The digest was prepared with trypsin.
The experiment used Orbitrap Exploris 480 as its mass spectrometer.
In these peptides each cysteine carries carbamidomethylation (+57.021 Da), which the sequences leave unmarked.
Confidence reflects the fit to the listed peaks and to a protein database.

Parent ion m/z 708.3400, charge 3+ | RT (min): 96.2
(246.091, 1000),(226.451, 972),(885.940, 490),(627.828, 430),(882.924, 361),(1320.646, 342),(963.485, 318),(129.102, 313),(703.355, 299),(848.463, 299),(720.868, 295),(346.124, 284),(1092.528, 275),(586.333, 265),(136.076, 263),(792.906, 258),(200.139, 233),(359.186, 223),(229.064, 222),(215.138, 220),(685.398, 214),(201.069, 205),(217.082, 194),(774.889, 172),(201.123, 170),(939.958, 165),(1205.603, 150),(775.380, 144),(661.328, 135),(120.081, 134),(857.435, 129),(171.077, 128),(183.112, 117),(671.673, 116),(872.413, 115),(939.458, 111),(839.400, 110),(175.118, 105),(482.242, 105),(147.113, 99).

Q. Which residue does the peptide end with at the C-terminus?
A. K = lysine.

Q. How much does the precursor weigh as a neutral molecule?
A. (m/z − 1.00728) × 3 = 2121.998 Da.

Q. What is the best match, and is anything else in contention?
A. MNLSEEVDLEDYVARPDK
Probability correct: 0.99

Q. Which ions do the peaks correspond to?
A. 129.102 [y_1-H2O], 136.076 [imm Y], 147.113 [y_1], 183.112 [LS-H2O internal], 201.123 [LS internal], 217.082 [SE internal], 229.064 [b_2-NH3], 246.091 [b_2], 346.124 [SEE internal], 359.186 [y_3], 482.242 [y_8^2], 586.333 [y_5], 685.398 [y_6], 774.889 [y_13^2], 839.400 [y_14^2], 848.463 [y_7], 882.924 [b_15^2], 939.458 [y_16^2], 939.958 [y_16^2 isotope], 963.485 [y_8], 1092.528 [y_9], 1205.603 [y_10], 1320.646 [y_11]

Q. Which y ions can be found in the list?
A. y1, y3, y5, y6, y7, y8, y9, y10, y11, y13, y14 and y16.

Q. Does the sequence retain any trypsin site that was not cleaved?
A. No, none.